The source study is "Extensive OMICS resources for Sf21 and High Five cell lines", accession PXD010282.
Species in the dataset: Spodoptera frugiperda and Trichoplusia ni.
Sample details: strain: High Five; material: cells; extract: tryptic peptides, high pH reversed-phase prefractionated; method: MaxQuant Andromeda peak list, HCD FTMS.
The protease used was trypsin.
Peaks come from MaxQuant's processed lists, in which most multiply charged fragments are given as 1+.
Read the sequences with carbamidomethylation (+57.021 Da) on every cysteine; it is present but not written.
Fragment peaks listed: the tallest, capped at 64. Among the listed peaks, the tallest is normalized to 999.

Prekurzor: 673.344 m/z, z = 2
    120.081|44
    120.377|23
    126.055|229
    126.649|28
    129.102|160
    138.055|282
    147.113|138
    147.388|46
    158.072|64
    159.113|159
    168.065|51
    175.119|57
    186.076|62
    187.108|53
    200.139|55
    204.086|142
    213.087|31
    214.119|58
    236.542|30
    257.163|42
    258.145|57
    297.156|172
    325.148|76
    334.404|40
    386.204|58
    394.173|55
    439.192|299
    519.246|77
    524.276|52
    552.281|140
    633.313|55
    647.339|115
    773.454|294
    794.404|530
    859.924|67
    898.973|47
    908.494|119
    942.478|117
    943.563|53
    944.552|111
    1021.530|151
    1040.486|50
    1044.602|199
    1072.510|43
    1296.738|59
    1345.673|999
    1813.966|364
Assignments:
147.113  y(1) +K
519.246  y(4) +DEQ
647.339  y(5) +K
794.404  y(6) +F
1021.530  y(8) +NI
325.148  b(3) +[Gln->pyro-Glu]-QNV
439.192  b(4) +N
552.281  b(5) +I
942.478  b(8) +FKD
129.102  y(1)-18
257.163  y(2)-18
258.145  y(2)-17
386.204  y(3)-18
297.156  a(3)
1345.673  p
120.081  imm(F)
Peptide candidates:
  [Gln->pyro-Glu]-QNVNIFKDEQK (prob. 99%)
Modified residues: cyclisation to pyroglutamate on the N-terminus; Theoretical neutral mass: 1344.6674 Da; Matched intensity: 52%; Bond coverage: 7 of 10; Order not fixed by the main ion series: Q1-V3, E9-Q10